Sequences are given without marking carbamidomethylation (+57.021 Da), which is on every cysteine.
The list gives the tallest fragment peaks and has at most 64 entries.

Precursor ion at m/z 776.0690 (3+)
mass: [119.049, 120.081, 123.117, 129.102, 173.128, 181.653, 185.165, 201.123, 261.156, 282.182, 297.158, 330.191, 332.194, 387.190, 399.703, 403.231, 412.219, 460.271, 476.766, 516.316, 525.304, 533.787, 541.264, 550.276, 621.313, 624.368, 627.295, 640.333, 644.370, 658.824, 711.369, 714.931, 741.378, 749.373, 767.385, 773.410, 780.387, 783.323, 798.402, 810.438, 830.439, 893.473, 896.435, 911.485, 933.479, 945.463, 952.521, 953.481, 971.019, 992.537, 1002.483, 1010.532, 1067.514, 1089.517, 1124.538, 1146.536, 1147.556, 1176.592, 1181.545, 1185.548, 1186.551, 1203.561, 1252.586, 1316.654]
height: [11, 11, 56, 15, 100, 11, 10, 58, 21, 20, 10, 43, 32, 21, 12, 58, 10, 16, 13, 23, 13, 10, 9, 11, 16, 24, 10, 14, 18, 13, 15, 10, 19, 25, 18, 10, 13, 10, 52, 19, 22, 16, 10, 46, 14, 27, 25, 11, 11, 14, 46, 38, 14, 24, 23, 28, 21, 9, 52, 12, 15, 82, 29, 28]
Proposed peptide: TVADPGSLGIVLGGSGN[+0.9840]GEQIAANK, near certain
PTMs: deamidation on N17
Elemental formula: C98H164N28O37
Theoretical neutral mass: 2325.1812 Da
Precursor error: +1.7 ppm
Bond coverage: 19 of 24
Order not fixed by the main ion series: T1-V2, A3-D4, P5-G6, S7-L8, N24-K25
Ions assigned: 129.102 (y1-H2O), 173.128 (a2), 201.123 (b2), 261.156 (y2), 332.194 (y3), 387.190 (b4), 403.231 (y4), 412.219 (int(PGSLG)), 516.316 (y5), 525.304 (int(PGSLGI)), 541.264 (b6), 644.370 (y6), 658.824 (y14++), 741.378 (b8), 773.410 (y7), 780.387 (b9-H2O), 798.402 (b9), 830.439 (y8), 893.473 (y19++), 911.485 (b10), 945.463 (y9), 992.537 (b11-H2O), 1002.483 (y10), 1089.517 (y11), 1146.536 (y12), 1185.548 (y13-H2O), 1186.551 (y13-NH3), 1203.561 (y13), 1316.654 (y14)

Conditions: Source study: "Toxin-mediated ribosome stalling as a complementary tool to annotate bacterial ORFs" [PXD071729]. The material is from Mycobacterium tuberculosis H37Rv. The study uses induction of the ribosome-stalling toxin VapC4 in Mycobacterium tuberculosis to find newly synthesized proteins and help annotate open reading frames. A vapC4 expression plasmid was induced (or not) with anhydrotetracycline in a parental strain and a vapBC4 deletion strain, and nascent proteins were labelled and enriched. Proteolytic enzyme: trypsin. Which instrument? Orbitrap Eclipse.